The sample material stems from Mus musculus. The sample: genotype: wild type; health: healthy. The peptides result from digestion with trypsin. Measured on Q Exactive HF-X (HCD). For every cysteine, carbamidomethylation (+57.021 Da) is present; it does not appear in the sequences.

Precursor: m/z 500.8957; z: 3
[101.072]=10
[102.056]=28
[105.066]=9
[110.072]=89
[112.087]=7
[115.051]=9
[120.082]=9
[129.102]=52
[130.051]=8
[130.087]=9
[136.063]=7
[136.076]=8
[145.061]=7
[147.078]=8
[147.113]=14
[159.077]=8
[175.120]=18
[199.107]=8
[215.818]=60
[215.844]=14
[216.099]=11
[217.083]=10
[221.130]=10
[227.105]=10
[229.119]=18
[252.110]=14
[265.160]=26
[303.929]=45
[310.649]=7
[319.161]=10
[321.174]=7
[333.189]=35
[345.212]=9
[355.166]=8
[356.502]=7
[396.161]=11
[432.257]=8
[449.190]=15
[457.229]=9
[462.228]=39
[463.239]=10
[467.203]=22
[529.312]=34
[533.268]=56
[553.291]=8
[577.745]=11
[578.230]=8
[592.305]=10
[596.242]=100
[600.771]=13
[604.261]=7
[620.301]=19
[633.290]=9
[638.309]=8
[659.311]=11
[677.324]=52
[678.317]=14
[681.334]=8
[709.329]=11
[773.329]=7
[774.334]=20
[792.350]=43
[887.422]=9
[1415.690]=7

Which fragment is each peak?
y1+ = 175.12; y3+ = 333.19; y4+ = 462.23; y5+ = 533.27; y6+ = 620.30; y6++ = 310.65; y7+ = 677.32; y8+ = 792.35; b2+ = 252.11; b4+ = 396.16; b5+ = 467.20; b6+ = 596.24; b7+ = 709.33; b7++ = 355.17; y7-H2O+ = 659.31; y8-H2O+ = 774.33; y9-H2O+ = 887.42; b5-H2O+ = 449.19; b6-H2O+ = 578.23; a7+ = 681.33; int. GS = 145.06; int. SA = 159.08; int. GSA = 216.10; int. ES = 217.08; int. LD = 229.12; imm(E) = 102.06; imm(H) = 110.07; imm(R-NH3) = 112.09

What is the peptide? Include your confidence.
HNGSAELDGSAESAR (99%)

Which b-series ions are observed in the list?
b2, b4, b5, b6 and b7.

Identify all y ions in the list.
y1, y3, y4, y5, y6, y7 and y8.